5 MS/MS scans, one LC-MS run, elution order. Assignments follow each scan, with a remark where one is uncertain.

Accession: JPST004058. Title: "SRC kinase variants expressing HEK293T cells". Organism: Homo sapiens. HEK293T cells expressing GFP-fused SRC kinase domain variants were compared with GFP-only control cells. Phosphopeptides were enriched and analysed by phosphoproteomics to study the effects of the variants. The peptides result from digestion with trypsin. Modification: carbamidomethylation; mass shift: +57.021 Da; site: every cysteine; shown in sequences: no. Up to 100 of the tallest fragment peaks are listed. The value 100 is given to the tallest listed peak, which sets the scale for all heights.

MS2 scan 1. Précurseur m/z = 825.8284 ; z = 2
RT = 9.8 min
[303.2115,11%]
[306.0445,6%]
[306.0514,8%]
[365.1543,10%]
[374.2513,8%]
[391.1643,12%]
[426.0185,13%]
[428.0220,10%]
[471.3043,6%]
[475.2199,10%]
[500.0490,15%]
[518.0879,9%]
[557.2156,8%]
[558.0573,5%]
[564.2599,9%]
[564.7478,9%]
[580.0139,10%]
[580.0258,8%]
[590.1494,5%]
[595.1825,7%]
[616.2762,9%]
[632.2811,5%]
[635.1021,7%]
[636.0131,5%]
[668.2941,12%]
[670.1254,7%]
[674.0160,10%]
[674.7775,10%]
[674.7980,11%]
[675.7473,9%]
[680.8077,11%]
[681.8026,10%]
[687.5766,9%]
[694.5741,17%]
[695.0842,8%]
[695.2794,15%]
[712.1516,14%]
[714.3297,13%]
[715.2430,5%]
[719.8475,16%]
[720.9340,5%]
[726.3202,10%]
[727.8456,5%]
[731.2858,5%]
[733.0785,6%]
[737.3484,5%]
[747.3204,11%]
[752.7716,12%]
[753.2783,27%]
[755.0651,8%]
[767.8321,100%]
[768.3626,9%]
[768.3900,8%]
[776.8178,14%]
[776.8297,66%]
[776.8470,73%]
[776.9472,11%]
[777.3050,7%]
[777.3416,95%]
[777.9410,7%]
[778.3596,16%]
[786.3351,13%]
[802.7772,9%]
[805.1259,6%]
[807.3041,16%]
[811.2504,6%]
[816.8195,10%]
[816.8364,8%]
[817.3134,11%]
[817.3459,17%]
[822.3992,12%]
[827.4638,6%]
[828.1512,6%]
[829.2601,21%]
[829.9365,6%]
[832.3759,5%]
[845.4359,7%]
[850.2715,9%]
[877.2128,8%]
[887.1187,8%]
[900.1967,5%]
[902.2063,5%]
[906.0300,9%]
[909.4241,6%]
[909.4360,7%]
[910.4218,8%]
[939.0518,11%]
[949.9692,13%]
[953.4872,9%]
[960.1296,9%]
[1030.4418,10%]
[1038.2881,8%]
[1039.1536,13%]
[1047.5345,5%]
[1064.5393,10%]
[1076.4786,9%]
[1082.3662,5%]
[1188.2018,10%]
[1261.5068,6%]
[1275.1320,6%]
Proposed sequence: S[+79.9663]SESPSSSPSS[+79.9663]PARK
Certainty: doubtful, 30%
Also possible: SSESPS[+79.9663]SSPSS[+79.9663]PARK (doubtful, 15%); SSES[+79.9663]PSSSPSS[+79.9663]PARK (doubtful, 10%); SS[+79.9663]ESPSSSPSS[+79.9663]PARK (doubtful, 10%); another sequence or form (doubtful, 35%)
The peaks do not settle the modification site.
Marked peaks for the first candidate: 776.83 prec-H3PO4²⁺ | 829.26 b8 | 752.77 b14²⁺ | 817.31 prec-NH3²⁺ | 303.21 y2 | 816.82 prec-H2O²⁺ | 374.25 y3 | 557.22 b6-H3PO4 | 811.25 b8-H2O | 909.42 y8 | 471.30 y4 | 1082.37 b11-H3PO4 | 731.29 b8-H3PO4

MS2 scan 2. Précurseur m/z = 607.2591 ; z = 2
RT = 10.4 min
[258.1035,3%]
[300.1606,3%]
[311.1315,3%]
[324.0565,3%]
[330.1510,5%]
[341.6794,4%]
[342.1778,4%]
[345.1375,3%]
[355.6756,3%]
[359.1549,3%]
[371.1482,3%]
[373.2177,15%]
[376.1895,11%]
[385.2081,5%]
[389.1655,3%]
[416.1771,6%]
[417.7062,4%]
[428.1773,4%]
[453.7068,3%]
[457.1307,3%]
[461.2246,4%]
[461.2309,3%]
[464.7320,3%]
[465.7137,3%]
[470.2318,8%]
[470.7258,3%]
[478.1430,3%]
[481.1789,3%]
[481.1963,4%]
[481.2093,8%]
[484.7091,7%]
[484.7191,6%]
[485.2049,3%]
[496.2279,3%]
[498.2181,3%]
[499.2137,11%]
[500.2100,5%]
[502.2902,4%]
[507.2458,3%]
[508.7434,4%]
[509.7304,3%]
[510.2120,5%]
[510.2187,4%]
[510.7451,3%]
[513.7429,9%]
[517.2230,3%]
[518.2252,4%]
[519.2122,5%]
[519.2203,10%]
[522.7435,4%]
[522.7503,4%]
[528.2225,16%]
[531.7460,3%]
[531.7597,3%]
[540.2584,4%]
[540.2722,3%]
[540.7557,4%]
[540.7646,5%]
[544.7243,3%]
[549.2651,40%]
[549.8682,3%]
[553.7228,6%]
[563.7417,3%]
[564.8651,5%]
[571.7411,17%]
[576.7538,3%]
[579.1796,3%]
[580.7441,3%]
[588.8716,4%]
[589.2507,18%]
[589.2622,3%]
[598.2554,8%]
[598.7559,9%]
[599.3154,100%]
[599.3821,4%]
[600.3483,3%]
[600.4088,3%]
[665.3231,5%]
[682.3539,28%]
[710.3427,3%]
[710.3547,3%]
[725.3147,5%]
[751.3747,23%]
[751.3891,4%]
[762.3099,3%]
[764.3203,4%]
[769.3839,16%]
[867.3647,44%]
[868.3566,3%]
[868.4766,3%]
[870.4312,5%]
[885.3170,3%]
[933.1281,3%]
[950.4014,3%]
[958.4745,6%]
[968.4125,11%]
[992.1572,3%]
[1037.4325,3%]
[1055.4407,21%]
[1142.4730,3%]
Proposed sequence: ASSTST[+79.9663]PEPTR
Certainty: confident, 99%
Also possible: -
Explained intensity: 48%
From protein: Protein enabled homolog (ENAH, Q8N8S7)
Species: Homo sapiens
Marked peaks: 599.32 y5 | 867.36 y7 | 682.35 y6-H3PO4 | 1055.44 y9 | 571.74 y10²⁺ | 769.38 y7-H3PO4 | 528.22 y9²⁺ | 373.22 y3 | 968.41 y8 | 519.22 y9-H2O²⁺ | 598.76 prec-H2O²⁺ 13C | 598.26 prec-H2O²⁺ | 484.71 y8²⁺ | 416.18 b5-H2O | 870.43 y8-H3PO4 | 341.68 y6-H3PO4²⁺ | 522.75 y10-H3PO4²⁺ | 1142.47 y10 | 950.40 y8-H2O | 762.31 y6-H2O | 300.16 y5²⁺ | 457.13 int(STST[+79.9663]) | 1037.43 y9-H2O | 517.22 b6-H3PO4

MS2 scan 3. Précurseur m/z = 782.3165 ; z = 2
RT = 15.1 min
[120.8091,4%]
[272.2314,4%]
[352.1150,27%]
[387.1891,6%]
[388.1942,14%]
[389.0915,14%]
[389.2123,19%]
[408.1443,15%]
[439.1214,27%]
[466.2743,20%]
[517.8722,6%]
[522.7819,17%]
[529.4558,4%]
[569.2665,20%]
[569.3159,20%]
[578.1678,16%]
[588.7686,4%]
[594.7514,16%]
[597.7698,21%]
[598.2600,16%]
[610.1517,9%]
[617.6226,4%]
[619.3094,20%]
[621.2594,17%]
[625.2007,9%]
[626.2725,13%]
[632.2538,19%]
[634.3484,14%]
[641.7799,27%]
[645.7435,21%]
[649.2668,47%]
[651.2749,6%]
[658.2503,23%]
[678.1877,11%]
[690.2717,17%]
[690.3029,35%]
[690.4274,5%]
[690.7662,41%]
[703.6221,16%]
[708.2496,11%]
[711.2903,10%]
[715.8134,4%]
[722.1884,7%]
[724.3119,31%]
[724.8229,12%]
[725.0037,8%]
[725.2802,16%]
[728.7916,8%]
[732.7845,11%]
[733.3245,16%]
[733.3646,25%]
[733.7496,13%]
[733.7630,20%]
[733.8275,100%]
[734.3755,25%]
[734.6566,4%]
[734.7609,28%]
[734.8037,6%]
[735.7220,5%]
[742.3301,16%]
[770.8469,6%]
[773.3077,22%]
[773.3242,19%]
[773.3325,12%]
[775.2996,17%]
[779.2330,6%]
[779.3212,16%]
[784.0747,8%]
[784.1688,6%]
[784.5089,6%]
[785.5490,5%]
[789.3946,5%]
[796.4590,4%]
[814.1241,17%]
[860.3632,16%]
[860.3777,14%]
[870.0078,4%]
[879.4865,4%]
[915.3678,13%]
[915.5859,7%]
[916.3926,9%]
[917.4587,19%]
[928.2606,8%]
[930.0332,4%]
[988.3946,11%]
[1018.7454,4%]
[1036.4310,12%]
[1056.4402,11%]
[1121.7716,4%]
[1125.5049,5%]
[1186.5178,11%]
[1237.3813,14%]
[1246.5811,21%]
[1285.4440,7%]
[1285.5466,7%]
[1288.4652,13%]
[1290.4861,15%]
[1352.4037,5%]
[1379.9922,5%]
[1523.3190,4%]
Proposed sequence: SPSS[+79.9663]PIHEEDEEK
Certainty: leaning, 75%
Also possible: S[+79.9663]PSSPIHEEDEEK (doubtful, 10%)
The peaks do not settle the modification site.
From protein: E3 ubiquitin-protein ligase MGRN1 (MGRN1, O60291)
Species: Homo sapiens
Marked peaks for the first candidate: 649.27 b6 | 439.12 b4 | 773.31 prec-H2O²⁺ | 597.77 y10-H3PO4²⁺ | 690.27 y11²⁺ | 621.26 a6 | 733.32 prec-H3PO4²⁺ | 915.37 b8 | 1288.47 b11 | 387.19 y3-H2O | 1125.50 y9

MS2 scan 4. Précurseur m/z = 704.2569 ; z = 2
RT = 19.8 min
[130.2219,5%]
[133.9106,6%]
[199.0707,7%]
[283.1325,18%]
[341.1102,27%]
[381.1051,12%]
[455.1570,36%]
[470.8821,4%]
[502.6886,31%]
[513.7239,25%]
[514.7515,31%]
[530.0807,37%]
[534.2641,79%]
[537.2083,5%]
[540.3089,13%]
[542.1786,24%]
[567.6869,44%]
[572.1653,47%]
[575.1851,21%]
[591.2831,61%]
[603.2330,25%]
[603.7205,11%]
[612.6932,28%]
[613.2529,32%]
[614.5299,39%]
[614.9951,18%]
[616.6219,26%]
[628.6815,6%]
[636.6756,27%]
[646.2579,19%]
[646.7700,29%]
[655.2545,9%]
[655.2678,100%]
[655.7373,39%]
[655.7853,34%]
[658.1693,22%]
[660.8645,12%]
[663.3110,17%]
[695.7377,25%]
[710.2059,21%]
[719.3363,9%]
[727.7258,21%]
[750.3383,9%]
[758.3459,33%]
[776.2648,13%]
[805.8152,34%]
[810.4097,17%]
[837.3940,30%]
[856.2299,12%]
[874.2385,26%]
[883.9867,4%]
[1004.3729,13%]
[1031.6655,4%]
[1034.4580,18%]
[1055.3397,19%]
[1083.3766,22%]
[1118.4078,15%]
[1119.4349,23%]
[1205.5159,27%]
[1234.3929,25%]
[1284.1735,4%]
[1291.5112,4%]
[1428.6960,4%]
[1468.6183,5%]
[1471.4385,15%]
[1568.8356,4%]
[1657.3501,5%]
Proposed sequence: SDSGGS[+79.9663]SSEPFDR
Certainty: tentative, 55%
Also possible: SDSGGSS[+79.9663]SEPFDR (tentative, 45%)
The peaks do not settle the modification site.
From protein: Protein PRRC2A (PRRC2A, P48634)
Species: Homo sapiens
Marked peaks for the first candidate: 655.27 prec-H3PO4²⁺ | 534.26 y4 | 502.69 y8²⁺ | 874.24 b9 | 603.23 y11²⁺ | 695.74 prec-NH3²⁺ | 658.17 b7 | 663.31 y5 | 1118.41 y10 | 776.26 b9-H3PO4 | 1004.37 y8 | 856.23 b9-H2O | 750.34 y6

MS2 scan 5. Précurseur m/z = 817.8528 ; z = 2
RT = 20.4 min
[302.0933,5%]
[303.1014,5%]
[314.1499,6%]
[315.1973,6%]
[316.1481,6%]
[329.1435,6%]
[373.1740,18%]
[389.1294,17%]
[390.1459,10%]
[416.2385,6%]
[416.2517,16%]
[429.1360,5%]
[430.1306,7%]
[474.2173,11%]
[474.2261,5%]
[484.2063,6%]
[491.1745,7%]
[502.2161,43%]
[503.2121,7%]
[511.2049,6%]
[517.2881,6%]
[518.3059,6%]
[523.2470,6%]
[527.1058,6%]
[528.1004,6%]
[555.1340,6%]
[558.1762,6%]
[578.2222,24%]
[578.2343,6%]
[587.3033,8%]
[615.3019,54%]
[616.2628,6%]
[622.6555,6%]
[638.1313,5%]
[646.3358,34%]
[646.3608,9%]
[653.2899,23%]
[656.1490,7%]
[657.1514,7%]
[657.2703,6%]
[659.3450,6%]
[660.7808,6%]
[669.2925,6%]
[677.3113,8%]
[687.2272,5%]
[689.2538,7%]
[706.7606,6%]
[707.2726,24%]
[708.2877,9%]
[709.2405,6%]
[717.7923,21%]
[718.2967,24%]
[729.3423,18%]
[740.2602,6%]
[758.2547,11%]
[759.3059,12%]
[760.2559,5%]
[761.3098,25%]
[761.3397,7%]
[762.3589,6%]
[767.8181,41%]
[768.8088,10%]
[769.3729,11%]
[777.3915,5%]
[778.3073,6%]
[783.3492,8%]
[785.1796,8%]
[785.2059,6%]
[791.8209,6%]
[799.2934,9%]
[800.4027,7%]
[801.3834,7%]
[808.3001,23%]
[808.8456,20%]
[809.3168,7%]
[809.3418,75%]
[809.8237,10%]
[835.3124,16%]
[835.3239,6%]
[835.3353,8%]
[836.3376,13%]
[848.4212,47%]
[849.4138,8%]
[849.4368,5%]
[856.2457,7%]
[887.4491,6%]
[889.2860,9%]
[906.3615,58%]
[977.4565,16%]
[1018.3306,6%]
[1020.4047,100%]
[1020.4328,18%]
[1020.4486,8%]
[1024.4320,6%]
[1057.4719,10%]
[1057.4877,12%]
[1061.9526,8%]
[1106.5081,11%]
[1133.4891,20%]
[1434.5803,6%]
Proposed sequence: LSDGEINAQESTY[+79.9663]K
Certainty: confident, 99%
Also possible: -
Explained intensity: 47%
From protein: Glutamine and serine-rich protein 1 (QSER1, Q2KHR3)
Species: Homo sapiens
Marked peaks: 1020.40 y8 | 809.34 prec-NH3²⁺ | 906.36 y7 | 615.30 b6 | 502.22 b5 | 761.31 y13²⁺ | 718.30 y12²⁺ 13C | 707.27 y5 | 578.22 y4 | 717.79 y12²⁺ | 808.85 prec-H2O²⁺ | 1133.49 y9 | 729.34 b7 | 373.17 b4 | 389.13 int(SDGE) | 474.22 a5 | 1057.47 b10 | 390.15 y2 | 783.35 b8-NH3 | 587.30 a6 | 689.25 y5-H2O | 1434.58 y12 | 329.14 int(AQE) | 316.15 b3 | 484.21 b5-H2O | 835.32 y6